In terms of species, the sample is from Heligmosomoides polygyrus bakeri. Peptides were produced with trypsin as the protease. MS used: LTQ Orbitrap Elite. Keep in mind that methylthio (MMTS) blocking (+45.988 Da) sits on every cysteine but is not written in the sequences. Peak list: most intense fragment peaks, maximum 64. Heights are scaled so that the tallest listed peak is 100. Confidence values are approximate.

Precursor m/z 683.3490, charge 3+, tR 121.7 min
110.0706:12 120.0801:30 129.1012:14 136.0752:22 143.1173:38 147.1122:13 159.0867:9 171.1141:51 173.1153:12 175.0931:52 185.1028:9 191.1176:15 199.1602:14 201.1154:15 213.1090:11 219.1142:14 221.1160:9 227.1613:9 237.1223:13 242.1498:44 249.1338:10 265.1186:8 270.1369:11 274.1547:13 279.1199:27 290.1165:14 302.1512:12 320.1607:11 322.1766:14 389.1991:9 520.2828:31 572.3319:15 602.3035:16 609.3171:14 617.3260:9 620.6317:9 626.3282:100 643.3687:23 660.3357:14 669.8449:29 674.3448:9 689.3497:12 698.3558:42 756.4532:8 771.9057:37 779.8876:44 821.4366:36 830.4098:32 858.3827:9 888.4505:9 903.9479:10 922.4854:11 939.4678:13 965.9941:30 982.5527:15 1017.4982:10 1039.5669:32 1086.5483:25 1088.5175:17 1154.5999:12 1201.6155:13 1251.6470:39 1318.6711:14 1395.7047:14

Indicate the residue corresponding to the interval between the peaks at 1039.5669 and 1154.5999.
A gap of 115.0330 fits aspartate (D), residue mass 115.0269.

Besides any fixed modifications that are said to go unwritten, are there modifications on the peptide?
Yes. The peptide carries the following: deamidation on Q13.

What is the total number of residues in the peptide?
The peptide has 19 residues.

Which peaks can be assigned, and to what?
mz,ion
572.3319,y(4)
643.3687,y(5) +A
756.4532,y(6) +I
982.5527,y(8) +PQ[Deamidated]
1039.5669,y(9) +G
520.2828,y(9) 2+
1154.5999,y(10) +D
1251.6470,y(11) +P
626.3282,y(11) 2+
669.8449,y(12) 2+ +S
1395.7047,y(13) +G
698.3558,y(13) 2+
779.8876,y(14) 2+ +Y
830.4098,y(15) 2+ +T
903.9479,y(16) 2+ +F
939.4678,y(17) 2+ +A
171.1141,b(2) +AV
242.1498,b(3) +A
617.3260,y(11)-H2O 2+
689.3497,y(13)-H2O 2+
143.1173,a(2)
191.1176,AF-CO internal
219.1142,AF internal
237.1223,TY-CO internal
265.1186,TY internal
302.1512,AFT-H2O internal
320.1607,AFT internal
110.0706,Imm-H
120.0801,Imm-F
136.0752,Imm-Y

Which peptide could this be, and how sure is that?
AVAFTYGSPDGPQ[Deamidated]IAHLFR
Posterior probability: 0.95

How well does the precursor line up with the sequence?
Calc. m/z 683.3461, error +4.3 ppm.

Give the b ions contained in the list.
b2 and b3.

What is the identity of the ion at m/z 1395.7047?
The peak at m/z 1395.7047 is y(13): the last 13 residues (GSPDGPQIAHLFR), charge 1+.